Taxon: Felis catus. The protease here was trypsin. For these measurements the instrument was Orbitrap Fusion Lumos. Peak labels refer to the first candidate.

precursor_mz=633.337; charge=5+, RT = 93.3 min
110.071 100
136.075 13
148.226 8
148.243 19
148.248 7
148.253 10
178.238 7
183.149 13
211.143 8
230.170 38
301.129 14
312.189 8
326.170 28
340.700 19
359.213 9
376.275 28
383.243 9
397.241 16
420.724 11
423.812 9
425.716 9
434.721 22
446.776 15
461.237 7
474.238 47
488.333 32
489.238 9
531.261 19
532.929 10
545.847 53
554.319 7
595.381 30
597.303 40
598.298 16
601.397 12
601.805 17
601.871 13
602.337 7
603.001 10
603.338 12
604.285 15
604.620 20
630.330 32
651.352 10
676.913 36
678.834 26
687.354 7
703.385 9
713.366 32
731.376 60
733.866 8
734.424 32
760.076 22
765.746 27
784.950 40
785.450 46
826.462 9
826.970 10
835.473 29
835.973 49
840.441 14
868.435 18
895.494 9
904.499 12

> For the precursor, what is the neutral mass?
Take the m/z, subtract 1.00728, multiply what remains by 5, and you get 3161.649 Da.

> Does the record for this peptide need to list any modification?
Yes (a TMT 6/10/11-plex tag on the N-terminus, deamidation on N2, a TMT 6/10/11-plex tag on K20 and a TMT 6/10/11-plex tag on K21).

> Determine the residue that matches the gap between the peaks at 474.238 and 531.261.
They sit 57.023 apart, and that matches glycine (G) (residue mass 57.021).

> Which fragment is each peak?
y1: 376.28
y3(2+): 423.81
y4(2+): 488.33
y5(2+): 545.85
y6(2+): 595.38
y7(2+): 676.91
y8(2+): 734.42
y9(2+): 784.95
y10(2+): 835.47
y11(3+): 603.00
y15(3+): 765.75
b1: 359.21
b2: 474.24
b3: 531.26
b4: 630.33
b5: 731.38
b6: 868.44
b6(2+): 434.72
b9(2+): 597.30
b10(2+): 678.83
b14(3+): 604.29
y10-18(2+): 826.46
y11-17(2+): 895.49
b5-18: 713.37
b6-18(2+): 425.72
a4: 602.34
a5: 703.39
a6: 840.44
internal PI-28: 183.15
internal PI: 211.14
internal YH: 301.13
internal PID: 326.17
immonium H: 110.07
immonium Y: 136.08
cleaved tag: 230.17
y11(3+) isotope: 603.34
b14(3+) isotope: 604.62
y9(2+) isotope: 785.45
y10-18(2+) isotope: 826.97
y10(2+) isotope: 835.97

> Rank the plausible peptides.
[+229.1629]-EN[+0.9840]GVTHPIDYHTTDYVDEIK[+229.1629]K[+229.1629]
Probability correct: 0.99

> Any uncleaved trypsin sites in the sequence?
The peptide has 1, after K20.

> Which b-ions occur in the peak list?
b1, b2, b3, b4, b5, b6, b9, b10 and b14.

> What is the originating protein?
Enoyl reductase (ER) domain-containing protein (VAT1, A0ABI7WPM1), residues 317 to 337.